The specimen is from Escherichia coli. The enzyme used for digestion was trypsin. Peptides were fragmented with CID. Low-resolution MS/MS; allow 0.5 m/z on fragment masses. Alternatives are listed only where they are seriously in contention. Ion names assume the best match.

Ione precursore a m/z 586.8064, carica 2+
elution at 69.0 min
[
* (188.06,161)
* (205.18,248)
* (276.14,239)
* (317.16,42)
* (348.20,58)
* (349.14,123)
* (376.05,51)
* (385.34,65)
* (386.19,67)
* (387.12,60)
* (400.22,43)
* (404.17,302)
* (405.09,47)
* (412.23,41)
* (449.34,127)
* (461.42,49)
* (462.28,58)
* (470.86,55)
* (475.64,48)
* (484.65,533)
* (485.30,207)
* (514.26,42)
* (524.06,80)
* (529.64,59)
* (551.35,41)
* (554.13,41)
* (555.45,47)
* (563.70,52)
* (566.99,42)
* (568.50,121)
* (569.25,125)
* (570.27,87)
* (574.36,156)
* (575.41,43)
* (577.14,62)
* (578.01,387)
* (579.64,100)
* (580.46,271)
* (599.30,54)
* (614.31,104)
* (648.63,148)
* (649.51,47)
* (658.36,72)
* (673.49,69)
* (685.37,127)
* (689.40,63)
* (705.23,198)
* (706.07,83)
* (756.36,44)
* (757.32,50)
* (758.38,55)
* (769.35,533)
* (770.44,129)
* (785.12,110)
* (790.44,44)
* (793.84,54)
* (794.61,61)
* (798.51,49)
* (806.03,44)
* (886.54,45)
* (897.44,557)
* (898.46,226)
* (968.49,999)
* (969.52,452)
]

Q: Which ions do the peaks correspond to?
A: [(205.18, "y1+"), (276.14, "y2+"), (404.17, "y3+"), (574.36, "y5+"), (689.40, "y6+"), (599.30, "b5+"), (769.35, "b7+"), (897.44, "b8+"), (449.34, "b8++"), (968.49, "b9+"), (484.65, "b9++"), (188.06, "y1-NH3+"), (386.19, "y3-H2O+"), (578.01, "precursor-H2O++"), (405.09, "y3+ isotope"), (575.41, "y5+ isotope"), (770.44, "b7+ isotope"), (898.46, "b8+ isotope"), (969.52, "b9+ isotope")]

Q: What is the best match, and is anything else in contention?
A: RVEVDGIQAW, very high, 99%

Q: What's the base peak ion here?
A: That peak, m/z 968.49, is b9+: the first 9 residues (RVEVDGIQA), charge 1+.

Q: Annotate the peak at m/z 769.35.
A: m/z 769.35 is labelled b7+, which refers to the first 7 residues (RVEVDGI), charge 1+.